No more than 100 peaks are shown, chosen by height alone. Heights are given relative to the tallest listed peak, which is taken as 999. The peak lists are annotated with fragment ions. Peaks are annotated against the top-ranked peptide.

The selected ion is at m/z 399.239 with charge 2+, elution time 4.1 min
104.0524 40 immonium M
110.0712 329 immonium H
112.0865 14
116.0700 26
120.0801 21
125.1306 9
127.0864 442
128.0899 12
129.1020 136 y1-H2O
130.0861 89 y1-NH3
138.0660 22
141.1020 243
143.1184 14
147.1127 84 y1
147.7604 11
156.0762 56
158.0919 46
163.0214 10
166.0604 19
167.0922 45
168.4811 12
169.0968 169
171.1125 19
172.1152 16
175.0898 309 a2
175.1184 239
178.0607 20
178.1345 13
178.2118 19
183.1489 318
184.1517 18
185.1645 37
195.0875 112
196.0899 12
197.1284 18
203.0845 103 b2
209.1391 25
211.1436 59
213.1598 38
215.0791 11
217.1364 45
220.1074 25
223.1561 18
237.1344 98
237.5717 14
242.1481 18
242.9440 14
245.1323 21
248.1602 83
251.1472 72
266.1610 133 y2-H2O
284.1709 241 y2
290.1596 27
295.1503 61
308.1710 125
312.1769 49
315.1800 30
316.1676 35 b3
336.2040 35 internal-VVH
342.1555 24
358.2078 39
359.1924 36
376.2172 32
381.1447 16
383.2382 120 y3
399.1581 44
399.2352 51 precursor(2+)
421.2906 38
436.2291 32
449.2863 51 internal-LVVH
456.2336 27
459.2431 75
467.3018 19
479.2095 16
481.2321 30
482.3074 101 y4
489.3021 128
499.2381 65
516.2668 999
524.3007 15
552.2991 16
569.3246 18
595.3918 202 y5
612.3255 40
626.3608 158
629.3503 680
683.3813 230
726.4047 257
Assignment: AMLVVHK
Chance of being right: 0.98
Theoretical neutral mass: 796.4629 Da
Backbone bonds with an ion: 5 of 6
Neutral mass: 796.463 Da
Stretches of unproven order: A1-M2

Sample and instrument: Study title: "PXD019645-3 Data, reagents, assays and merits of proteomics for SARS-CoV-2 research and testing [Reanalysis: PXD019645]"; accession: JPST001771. Peptides were generated by digestion with trypsin. These spectra were measured on Orbitrap Fusion Lumos.